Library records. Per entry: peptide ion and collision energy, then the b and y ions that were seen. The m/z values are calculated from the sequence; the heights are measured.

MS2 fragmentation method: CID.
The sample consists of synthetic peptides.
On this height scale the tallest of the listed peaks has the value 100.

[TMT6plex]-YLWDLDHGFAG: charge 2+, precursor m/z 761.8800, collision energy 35
393.234 3 b1
488.225 9 y5
506.318 4 b2
586.801 36 b7^2
603.252 3 y6
615.311 100 b8^2
688.845 66 b9^2
692.397 4 b3
716.336 15 y7
724.364 94 b10^2
807.424 36 b4
831.363 2 y8
920.508 9 b5
1017.442 3 y9
1035.535 40 b6
1130.526 2 y10
1172.594 7 b7

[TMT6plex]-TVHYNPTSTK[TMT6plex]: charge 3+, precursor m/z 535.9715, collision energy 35
284.176 13 b3^2
331.218 1 b1
365.708 14 b4^2
376.276 20 y1
381.732 49 y5^2
422.729 100 b5^2
430.286 12 b2
438.753 10 y6^2
471.256 16 b6^2
477.323 19 y2
520.285 33 y7^2
521.780 28 b7^2
564.355 37 y3
565.296 10 b8^2
567.345 25 b3
588.814 3 y8^2
615.819 4 b9^2
638.348 2 y9^2
665.403 12 y4
730.409 14 b4
762.456 60 y5
844.451 32 b5
876.499 5 y6

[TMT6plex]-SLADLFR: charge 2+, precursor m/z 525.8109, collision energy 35
175.119 9 y1
317.202 4 b1
322.187 2 y2
430.286 4 b2
435.271 92 y3
501.323 5 b3
550.298 2 y4
616.350 100 b4
621.336 3 y5
729.434 20 b5
734.420 4 y6
876.503 12 b6

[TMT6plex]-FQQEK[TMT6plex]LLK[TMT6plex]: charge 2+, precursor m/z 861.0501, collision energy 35
376.276 55 y1
377.239 26 b1
480.355 13 y4^2
489.360 28 y2
505.297 24 b2
544.876 5 y5^2
560.332 15 b5^2
602.444 29 y3
608.905 7 y6^2
616.874 25 b6^2
633.356 14 b3
673.416 77 b7^2
762.398 38 b4
959.702 52 y4
1088.744 26 y5
1119.656 30 b5
1216.803 21 y6
1232.740 49 b6
1344.861 26 y7
1345.824 100 b7

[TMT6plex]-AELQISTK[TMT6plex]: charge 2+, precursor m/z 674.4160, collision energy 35
301.207 23 b1
376.276 30 y1
430.250 89 b2
477.323 32 y2
543.334 64 b3
564.355 100 y3
677.440 5 y4
784.477 62 b5
805.498 51 y5
871.509 25 b6
918.582 66 y6
972.556 9 b7
1047.625 35 y7

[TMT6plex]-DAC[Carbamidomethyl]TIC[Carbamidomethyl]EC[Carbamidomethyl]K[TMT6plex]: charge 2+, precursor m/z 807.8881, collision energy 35
345.197 55 b1
376.276 20 y1
416.234 30 b2
536.306 60 y2
576.265 33 b3
665.349 29 y3
677.313 50 b4
790.397 53 b5
825.380 100 y4
938.464 46 y5
950.427 21 b6
1039.511 60 y6
1079.470 51 b7
1199.542 34 y7
1239.500 11 b8
1270.579 56 y8

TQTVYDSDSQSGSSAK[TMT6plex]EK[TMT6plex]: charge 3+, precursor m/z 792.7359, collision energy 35
230.114 2 b2
331.161 2 b3
376.276 2 y1
430.230 2 b4
431.792 5 y3^2
467.310 2 y4^2
505.318 2 y2
510.826 5 y5^2
554.342 3 y6^2
582.853 9 y7^2
593.293 2 b5
626.369 12 y8^2
690.398 7 y9^2
708.320 3 b6
733.914 17 y10^2
834.944 27 y12^2
892.457 42 y13^2
910.379 2 b8
936.445 2 b16^2
973.989 100 y14^2
997.411 1 b9
1000.966 1 b17^2
1023.523 31 y15^2
1074.047 64 y16^2
1107.677 1 y6
1125.469 1 b10

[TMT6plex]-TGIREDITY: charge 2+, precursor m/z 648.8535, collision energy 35
283.129 5 y2
329.216 5 b4^2
331.218 2 b1
388.239 2 b2
393.737 4 b5^2
451.251 100 b6^2
501.323 6 b3
507.793 16 b7^2
558.317 30 b8^2
640.282 10 y5
796.384 2 y6
901.494 4 b6
966.489 6 y8
1014.578 3 b7
1115.626 1 b8

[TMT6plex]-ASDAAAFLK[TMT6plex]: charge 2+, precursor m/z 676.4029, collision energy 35
301.207 9 b1
376.276 28 y1
388.239 5 b2
489.360 21 y2
503.266 95 b3
574.303 17 b4
636.428 28 y3
645.341 24 b5
707.465 25 y4
716.378 29 b6
778.502 19 y5
849.540 100 y6
863.446 29 b7
964.567 9 y7
976.530 21 b8
1051.599 20 y8

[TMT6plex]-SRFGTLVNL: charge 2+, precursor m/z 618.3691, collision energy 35
246.145 13 y2
389.724 9 b5^2
446.266 43 b6^2
473.303 9 b2
495.800 61 b7^2
552.822 100 b8^2
778.441 4 b5
891.525 22 b6
990.593 39 b7

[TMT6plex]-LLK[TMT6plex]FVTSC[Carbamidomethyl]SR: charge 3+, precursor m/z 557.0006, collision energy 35
175.119 7 y1
262.151 4 y2
343.254 30 b1
407.302 67 b3^2
422.182 4 y3
428.703 7 y7^2
456.338 22 b2
480.836 52 b4^2
509.214 15 y4
530.370 89 b5^2
580.894 44 b6^2
607.332 41 y8^2
610.261 52 y5
624.410 44 b7^2
663.874 100 y9^2
704.425 33 b8^2
709.330 19 y6
747.941 59 b9^2
856.398 26 y7